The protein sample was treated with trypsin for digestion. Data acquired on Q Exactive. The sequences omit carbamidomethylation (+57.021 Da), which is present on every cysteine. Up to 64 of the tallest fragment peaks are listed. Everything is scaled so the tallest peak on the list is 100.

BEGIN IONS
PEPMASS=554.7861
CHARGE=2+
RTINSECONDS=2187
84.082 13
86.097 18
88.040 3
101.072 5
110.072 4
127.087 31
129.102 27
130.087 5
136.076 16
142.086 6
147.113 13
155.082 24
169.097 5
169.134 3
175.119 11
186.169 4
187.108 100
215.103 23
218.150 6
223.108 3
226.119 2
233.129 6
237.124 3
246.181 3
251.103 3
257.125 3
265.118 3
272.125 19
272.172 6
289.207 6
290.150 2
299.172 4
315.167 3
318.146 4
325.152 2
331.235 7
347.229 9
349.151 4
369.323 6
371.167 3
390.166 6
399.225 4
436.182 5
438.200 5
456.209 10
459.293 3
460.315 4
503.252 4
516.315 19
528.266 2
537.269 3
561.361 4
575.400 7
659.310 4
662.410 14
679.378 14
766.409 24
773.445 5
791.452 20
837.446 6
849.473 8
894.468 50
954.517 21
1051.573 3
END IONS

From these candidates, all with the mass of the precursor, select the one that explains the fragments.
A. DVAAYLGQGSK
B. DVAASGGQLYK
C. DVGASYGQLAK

Final answer: C, DVGASYGQLAK. Ion matches (b and y): 3 for A, 3 for B and 11 for C.

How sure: 99%
Fragment annotation:
- y1 +K, 147.113
- y2 +A, 218.150
- y3 +L, 331.235
- y4 +Q, 459.293
- y5 +G, 516.315
- y6 +Y, 679.378
- y7 +S, 766.409
- y8 +A, 837.446
- y9 +G, 894.468
- b2 +DV, 215.103
- b3 +G, 272.125
- y1-H2O, 129.102
- y1-NH3, 130.087
- b4-H2O, 325.152
- a1, 88.040
- a2, 187.108
- internal SY-CO, 223.108
- internal SY, 251.103
- internal GQL, 299.172
- internal VGAS, 315.167
- internal YGQ, 349.151
- internal SYGQ, 436.182
- imm(K-NH3), 84.082
- imm(L/I), 86.097
- imm(Q), 101.072
- imm(Y), 136.076
Probable co-eluting peptide: GPYETTLTVK, charge 2, m/z 554.80; its peaks: b2 155.082, y2 246.181, b3 318.146, y3 347.229, y4 460.315, y5 561.361, y6 662.410, y7 791.452, y8 954.517, y9 1051.573